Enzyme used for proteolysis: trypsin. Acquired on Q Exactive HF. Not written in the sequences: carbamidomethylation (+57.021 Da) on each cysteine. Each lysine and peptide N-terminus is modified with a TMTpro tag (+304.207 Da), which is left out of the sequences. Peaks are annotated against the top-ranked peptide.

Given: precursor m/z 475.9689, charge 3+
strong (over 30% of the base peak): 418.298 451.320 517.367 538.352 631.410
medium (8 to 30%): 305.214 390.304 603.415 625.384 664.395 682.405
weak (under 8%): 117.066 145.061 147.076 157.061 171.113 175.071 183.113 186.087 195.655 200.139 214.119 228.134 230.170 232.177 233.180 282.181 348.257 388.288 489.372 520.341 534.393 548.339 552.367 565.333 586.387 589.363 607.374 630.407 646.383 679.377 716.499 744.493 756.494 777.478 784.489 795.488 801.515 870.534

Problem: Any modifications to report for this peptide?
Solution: No, none to report.

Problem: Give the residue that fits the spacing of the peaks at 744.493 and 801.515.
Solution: A difference of 57.022 is observed; it matches glycine (G), residue mass 57.021.

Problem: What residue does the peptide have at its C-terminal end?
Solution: Lysine, written K.

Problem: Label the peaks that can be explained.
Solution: 117.066 [int(GS-28)] | 145.061 [int(GS)] | 147.076 [int(SS-28)] | 157.061 [int(SS-18)] | 171.113 [int(LG)] | 175.071 [int(SS)] | 200.139 [int(NL-28)] | 214.119 [int(VN)] | 228.134 [int(NL)] | 305.214 [tag ion] | 390.304 [a(1)] | 418.298 [b(1)] | 451.320 [y(1)] | 489.372 [a(2)] | 517.367 [b(2)] | 520.341 [y(2)-18] | 538.352 [y(2)] | 603.415 [a(3)] | 607.374 [y(3)-18] | 625.384 [y(3)] | 631.410 [b(3)] | 664.395 [y(4)-18] | 682.405 [y(4)] | 716.499 [a(4)] | 744.493 [b(4)] | 777.478 [y(5)-18] | 784.489 [b(5)-17] | 795.488 [y(5)] | 801.515 [b(5)] | 870.534 [b(6)-18]

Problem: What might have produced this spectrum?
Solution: IVNLGSSK (prob. 0.99)

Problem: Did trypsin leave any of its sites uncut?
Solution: Zero missed sites.